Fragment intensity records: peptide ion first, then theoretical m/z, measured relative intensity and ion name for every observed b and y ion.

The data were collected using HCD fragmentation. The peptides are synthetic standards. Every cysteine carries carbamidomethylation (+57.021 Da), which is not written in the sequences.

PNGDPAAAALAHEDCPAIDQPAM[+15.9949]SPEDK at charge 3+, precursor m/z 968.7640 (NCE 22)
384.1514 999 b4
890.3924 500 y8
943.9205 500 b19++
1133.4779 250 y10
1261.0703 749 y24++

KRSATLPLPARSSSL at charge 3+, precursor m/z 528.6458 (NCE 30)
132.1019 20 y1
329.2057 80 b6++
359.1981 320 y7++
377.7321 350 b7++
434.2742 200 b8++
443.2725 10 b4
464.2665 80 y9++
544.3202 20 b5
549.2991 10 y5
620.3362 40 y6
657.4042 240 b6
717.3890 999 y7
726.9177 20 b14++
754.4570 30 b7
830.4730 60 y8
867.5411 80 b8
927.5258 100 y9

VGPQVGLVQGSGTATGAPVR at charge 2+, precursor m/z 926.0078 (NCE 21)
175.1190 150 y1
371.2401 589 y3
382.2085 250 b4
442.2773 60 y4
481.2769 659 b5
499.2987 220 y5
538.2984 120 b6
600.3464 150 y6
651.3824 360 b7
671.3835 140 y7
750.4509 500 b8
829.4526 240 y9
847.9628 999 y18++
876.4736 130 y19++
878.5094 380 b9
916.4847 170 y10
935.5309 130 b10
973.5061 649 y11
1022.5629 100 b11
1101.5647 829 y12
1200.6332 450 y13
1352.7168 70 b15
1370.7386 849 y15
1469.8070 210 y16
1480.7754 260 b17

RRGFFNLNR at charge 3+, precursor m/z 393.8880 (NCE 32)
157.1084 107 b2++
175.1190 548 y1
185.6191 64 b3++
259.1533 64 b4++
289.1619 408 y2
332.1823 21 y5++
332.6875 107 b5++
389.7090 999 b6++
402.2459 462 y3
446.2510 172 b7++
503.2725 322 b8++
512.2778 311 y8++
516.2889 677 y4
517.2994 161 b4
663.3573 161 y5
664.3678 107 b5
778.4107 54 b6
810.4257 54 y6
867.4471 118 y7

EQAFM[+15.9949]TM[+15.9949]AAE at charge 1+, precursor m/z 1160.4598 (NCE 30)
258.1085 274 b2
329.1456 725 b3
437.1701 568 y4
476.2140 372 b4
538.2177 999 y5
623.2494 235 b5
685.2531 627 y6
724.2971 313 b6

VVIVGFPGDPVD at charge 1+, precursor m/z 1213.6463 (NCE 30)
199.1441 100 b2
233.1132 10 y2
312.2282 170 b3
330.1660 420 y3
411.2966 30 b4
445.1929 60 y4
468.3181 80 b5
502.2144 10 y5
599.2672 999 y6
615.3865 70 b6
746.3356 100 y7
803.3570 30 y8
902.4254 10 y9